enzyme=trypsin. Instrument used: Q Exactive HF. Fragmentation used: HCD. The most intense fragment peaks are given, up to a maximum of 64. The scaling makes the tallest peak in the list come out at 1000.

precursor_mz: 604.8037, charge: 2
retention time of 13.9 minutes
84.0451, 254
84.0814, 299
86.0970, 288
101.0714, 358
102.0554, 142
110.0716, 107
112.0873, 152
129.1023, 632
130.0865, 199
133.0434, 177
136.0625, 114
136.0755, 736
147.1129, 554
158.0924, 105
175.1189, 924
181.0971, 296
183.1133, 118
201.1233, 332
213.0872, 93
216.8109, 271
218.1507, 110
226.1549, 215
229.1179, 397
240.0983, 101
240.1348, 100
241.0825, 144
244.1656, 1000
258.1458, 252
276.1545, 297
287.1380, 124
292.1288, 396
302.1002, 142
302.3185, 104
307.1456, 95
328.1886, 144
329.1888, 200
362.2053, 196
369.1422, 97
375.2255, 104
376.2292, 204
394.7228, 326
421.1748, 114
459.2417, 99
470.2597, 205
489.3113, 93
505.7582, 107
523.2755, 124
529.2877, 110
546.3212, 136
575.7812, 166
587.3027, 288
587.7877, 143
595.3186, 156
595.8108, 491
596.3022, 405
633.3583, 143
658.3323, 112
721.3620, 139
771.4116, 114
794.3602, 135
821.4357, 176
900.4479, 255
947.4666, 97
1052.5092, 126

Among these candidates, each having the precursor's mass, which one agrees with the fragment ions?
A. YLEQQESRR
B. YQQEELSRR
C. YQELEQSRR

Answer: C
For the b and y ions, the match counts are 2 for A, 4 for B and 7 for C.

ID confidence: near certain, 99%
Annotation:
| m/z | ion |
|---|---|
| 175.12 | y1 +R |
| 546.32 | y4 +QSR |
| 394.72 | y6(2+) +LE |
| 459.24 | y7(2+) +E |
| 523.28 | y8(2+) +Q |
| 292.13 | b2 +YQ |
| 421.17 | b3 +E |
| 158.09 | y1-NH3 |
| 529.29 | y4-NH3 |
| 658.33 | y5-NH3 |
| 771.41 | y6-NH3 |
| 900.45 | y7-NH3 |
| 595.81 | precursor-H2O(2+) |
| 596.30 | precursor-NH3(2+) |
| 84.05 | immonium E-H2O |
| 86.10 | immonium L/I |
| 101.07 | immonium Q |
| 102.06 | immonium E |
| 112.09 | immonium R-NH3 |
| 136.08 | immonium Y |